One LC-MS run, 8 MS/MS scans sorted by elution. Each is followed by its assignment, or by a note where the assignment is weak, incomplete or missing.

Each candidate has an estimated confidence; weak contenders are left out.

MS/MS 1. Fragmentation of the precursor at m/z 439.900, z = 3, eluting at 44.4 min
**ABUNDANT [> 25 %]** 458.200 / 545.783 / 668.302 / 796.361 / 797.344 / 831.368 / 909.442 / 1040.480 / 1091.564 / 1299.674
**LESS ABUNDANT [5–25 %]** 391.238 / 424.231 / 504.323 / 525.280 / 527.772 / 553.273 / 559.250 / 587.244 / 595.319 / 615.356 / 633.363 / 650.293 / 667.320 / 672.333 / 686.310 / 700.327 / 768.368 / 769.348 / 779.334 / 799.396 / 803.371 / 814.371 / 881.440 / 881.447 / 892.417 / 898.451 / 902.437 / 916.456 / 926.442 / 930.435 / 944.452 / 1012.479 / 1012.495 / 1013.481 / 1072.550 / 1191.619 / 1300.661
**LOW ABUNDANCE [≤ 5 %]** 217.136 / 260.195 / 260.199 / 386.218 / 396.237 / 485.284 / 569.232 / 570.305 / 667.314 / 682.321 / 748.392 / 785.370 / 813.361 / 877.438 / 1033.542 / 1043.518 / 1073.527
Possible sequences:
1. QVGREDELMIK | 99%
Intensity explained: 57%
From protein: Phage protein (A0A6M4B7D8)
Peak labels: 260.195 is y2; 391.238 is y3; 424.231 is b4-NH3; 458.200 is internal GRED; 504.323 is y4; 545.783 is y9²⁺; 553.273 is b5-NH3; 570.305 is b5; 595.319 is y10²⁺; 615.356 is y5-H2O; 633.363 is y5; 667.314 is b6-H2O; 668.302 is b6-NH3; 748.392 is y6; 796.361 is b7-H2O; 797.344 is b7-NH3; 814.371 is b7; 877.438 is y7; 909.442 is b8-H2O; 1033.542 is y8; 1040.480 is b9-H2O; 1072.550 is y9-H2O; 1073.527 is y9-NH3

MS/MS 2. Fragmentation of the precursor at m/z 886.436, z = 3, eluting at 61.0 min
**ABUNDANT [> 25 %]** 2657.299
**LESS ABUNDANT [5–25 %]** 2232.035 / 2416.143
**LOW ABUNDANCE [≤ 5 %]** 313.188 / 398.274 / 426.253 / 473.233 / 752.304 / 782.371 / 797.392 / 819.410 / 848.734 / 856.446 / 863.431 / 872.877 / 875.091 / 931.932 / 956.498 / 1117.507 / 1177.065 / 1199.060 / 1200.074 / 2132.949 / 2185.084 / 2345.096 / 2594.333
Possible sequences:
1. LQAIVDSAEKDGVHFDQM(ox)IAPDNK | 90%
Intensity explained: 87%
Peak labels: 313.188 is b3; 473.233 is y4; 782.371 is y21³⁺; 797.392 is b15-NH3²⁺; 848.734 is y23³⁺; 863.431 is b16²⁺; 1199.060 is b22²⁺; 1200.074 is y22-NH3²⁺; 2132.949 is y19; 2185.084 is b20; 2232.035 is y20; 2345.096 is y21; 2416.143 is y22; 2657.299 is precursor

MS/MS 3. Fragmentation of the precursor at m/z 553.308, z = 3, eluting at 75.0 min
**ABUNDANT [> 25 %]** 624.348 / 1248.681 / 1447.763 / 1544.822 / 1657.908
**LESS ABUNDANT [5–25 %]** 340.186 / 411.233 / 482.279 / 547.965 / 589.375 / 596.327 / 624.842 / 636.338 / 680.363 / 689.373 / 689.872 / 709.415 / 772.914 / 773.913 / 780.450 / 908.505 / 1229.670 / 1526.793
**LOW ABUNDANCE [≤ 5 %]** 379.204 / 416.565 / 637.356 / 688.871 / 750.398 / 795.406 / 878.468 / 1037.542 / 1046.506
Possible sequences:
1. LPAEPLEQALNHLGR | 99%
Intensity explained: 78%
Peak labels: 340.186 is internal EPL; 482.279 is y4; 596.327 is y5; 624.348 is y11²⁺; 680.363 is y12-NH3²⁺; 688.871 is y12²⁺; 689.373 is y12²⁺ 13C; 689.872 is y12²⁺ 13C2; 709.415 is y6; 750.398 is b7; 772.914 is y14²⁺; 780.450 is y7; 878.468 is b8; 908.505 is y8; 1037.542 is y9; 1229.670 is y11-H2O; 1447.763 is y13; 1526.793 is y14-H2O; 1544.822 is y14; 1657.908 is precursor

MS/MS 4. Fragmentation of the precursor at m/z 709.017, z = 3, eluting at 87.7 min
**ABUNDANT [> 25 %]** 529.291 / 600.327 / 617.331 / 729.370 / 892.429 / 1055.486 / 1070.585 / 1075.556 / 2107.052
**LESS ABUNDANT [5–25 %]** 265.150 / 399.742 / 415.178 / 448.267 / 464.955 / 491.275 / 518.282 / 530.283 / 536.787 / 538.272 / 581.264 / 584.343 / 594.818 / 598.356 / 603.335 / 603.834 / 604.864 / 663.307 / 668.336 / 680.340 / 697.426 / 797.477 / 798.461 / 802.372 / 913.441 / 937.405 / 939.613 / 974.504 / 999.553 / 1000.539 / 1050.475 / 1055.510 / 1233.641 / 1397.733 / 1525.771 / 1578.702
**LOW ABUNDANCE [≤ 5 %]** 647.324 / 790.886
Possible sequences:
1. DALDFEVM(ox)IPAQVVQYDR | 90%
Intensity explained: 16%
From protein: Baseplate (A0A6M4B767)
Peak labels: 415.178 is b4; 538.272 is y9²⁺; 581.264 is y4; 594.818 is y10²⁺; 663.307 is y5-NH3; 668.336 is y11²⁺; 680.340 is y5; 913.441 is y15²⁺; 937.405 is b8; 1050.475 is b9; 1075.556 is y9

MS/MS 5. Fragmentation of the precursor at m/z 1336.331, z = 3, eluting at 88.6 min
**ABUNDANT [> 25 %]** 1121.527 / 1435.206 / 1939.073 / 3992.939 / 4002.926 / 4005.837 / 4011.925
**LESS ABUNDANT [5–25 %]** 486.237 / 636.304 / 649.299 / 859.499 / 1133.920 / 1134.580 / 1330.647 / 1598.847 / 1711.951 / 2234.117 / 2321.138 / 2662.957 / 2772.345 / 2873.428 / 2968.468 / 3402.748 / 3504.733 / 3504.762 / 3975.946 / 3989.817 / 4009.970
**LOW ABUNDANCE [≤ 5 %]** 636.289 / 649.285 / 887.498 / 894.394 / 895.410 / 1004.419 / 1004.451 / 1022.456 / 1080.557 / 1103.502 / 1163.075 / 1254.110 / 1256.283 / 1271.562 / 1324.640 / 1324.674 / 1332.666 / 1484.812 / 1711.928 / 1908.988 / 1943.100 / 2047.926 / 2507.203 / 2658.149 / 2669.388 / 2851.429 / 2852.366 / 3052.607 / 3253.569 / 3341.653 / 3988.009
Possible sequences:
1. QNFIYSGTQVPPPADASPGGNFYGGGNAEILNLDEIRK | 90%
Intensity explained: 29%
From protein: Uncharacterized protein (A0A6M4B741)
Peak labels: 486.237 is b4-NH3; 649.299 is b5-NH3; 887.498 is y7; 894.394 is b8-NH3; 1022.456 is b9-NH3; 1121.527 is b10-NH3; 1254.110 is y24²⁺; 1330.647 is precursor-NH3³⁺; 1332.666 is b12; 1435.206 is y28²⁺; 1484.812 is y13; 1598.847 is y15; 1908.988 is y17; 2234.117 is y21; 2321.138 is y22; 2507.203 is y24; 2772.345 is y27; 2851.429 is y28-H2O; 2852.366 is y28-NH3; 2968.468 is y29; 3341.653 is y33; 3504.733 is y34

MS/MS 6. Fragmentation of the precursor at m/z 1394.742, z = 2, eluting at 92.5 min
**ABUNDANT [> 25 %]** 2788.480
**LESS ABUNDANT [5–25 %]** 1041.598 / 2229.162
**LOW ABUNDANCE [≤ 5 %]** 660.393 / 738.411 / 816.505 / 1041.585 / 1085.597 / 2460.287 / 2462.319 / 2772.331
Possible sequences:
1. VQTPAGAIFTVM(ox)SDVTIPAGGVATIDIK | 60%
2. none of these | 40%
Peak labels: 660.393 is y6; 738.411 is b8; 1041.598 is y11; 1085.597 is b11; 2460.287 is y25; 2788.480 is precursor

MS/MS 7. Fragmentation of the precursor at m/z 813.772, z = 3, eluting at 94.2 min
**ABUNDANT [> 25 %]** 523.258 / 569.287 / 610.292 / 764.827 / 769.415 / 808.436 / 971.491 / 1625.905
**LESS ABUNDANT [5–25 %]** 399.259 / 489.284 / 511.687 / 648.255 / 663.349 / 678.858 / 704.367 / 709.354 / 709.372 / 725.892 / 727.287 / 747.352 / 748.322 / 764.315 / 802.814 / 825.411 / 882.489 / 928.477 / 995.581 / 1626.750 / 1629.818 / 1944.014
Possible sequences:
1. VVDIDGGLLLSGDTLYVVSYQGR | 90%
Intensity explained: 48%
Peak labels: 523.258 is y4; 610.292 is y5; 709.354 is y6; 709.372 is y20³⁺; 769.415 is b8; 808.436 is y7; 882.489 is b9; 971.491 is y8; 995.581 is b10

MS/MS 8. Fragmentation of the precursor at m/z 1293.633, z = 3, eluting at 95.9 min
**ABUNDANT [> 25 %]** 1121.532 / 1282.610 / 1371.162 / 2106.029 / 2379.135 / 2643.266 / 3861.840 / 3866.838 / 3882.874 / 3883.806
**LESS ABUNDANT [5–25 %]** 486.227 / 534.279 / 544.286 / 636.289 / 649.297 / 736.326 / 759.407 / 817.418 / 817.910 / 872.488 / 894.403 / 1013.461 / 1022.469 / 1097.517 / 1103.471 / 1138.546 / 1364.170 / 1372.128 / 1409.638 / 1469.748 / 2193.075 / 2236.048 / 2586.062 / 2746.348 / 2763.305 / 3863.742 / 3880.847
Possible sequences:
1. QNFIYSGTQVPPPADASPGGNFYGGGNAEILNLDEIR | 60%
2. none of these | 40%
Peak labels: 486.227 is b4-NH3; 649.297 is b5-NH3; 736.326 is b6-NH3; 759.407 is y6; 817.418 is y15²⁺; 872.488 is y7; 894.403 is b8-NH3; 1022.469 is b9-NH3; 1121.532 is b10-NH3; 1138.546 is b10; 1371.162 is y27²⁺; 2106.029 is y20; 2193.075 is y21; 2379.135 is y23

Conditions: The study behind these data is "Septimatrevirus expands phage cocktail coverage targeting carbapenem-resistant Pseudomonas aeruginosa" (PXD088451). The enzyme used for digestion was trypsin. The instrument was timsTOF HT.